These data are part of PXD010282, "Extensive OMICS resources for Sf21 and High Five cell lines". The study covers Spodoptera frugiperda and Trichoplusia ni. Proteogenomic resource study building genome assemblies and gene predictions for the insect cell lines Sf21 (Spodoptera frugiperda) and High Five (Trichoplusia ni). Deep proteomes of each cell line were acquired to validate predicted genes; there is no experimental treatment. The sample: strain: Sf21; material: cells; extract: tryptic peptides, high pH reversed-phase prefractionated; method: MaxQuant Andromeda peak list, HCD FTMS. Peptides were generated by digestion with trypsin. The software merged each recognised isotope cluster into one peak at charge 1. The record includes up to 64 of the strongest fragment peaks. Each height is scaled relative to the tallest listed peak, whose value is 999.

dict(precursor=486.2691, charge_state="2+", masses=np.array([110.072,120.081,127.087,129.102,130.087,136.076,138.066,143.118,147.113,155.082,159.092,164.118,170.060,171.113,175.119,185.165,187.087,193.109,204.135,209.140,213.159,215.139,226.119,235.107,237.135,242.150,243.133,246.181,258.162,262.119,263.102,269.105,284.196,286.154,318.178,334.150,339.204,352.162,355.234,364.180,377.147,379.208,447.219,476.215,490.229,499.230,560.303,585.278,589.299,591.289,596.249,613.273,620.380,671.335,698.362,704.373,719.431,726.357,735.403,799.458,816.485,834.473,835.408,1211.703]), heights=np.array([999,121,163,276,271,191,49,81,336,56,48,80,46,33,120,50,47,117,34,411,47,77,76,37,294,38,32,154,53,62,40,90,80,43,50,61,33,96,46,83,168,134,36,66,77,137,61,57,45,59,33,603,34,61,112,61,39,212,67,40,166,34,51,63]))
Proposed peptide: HVDFNIVK
Conf.: 99%
Modifications: none
Elemental formula: C45H70N12O12
Intensity explained: 65%
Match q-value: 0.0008
Assignments: {"110.072": "imm H", "613.273": "b5", "209.140": "a2", "147.113": "y1", "237.135": "b2", "129.102": "y1-H2O", "130.087": "y1-NH3", "726.357": "b6", "377.147": "int DFN", "246.181": "y2", "499.230": "b4", "120.081": "imm F", "698.362": "a6", "352.162": "b3", "490.229": "int DFNI", "735.403": "y6", "476.215": "int VDFN", "262.119": "int FN", "334.150": "b3-H2O", "585.278": "a5", "185.165": "int IV-CO", "213.159": "int IV", "263.102": "int DF", "235.107": "int DF-CO", "620.380": "y5", "834.473": "y7", "596.249": "b5-NH3"}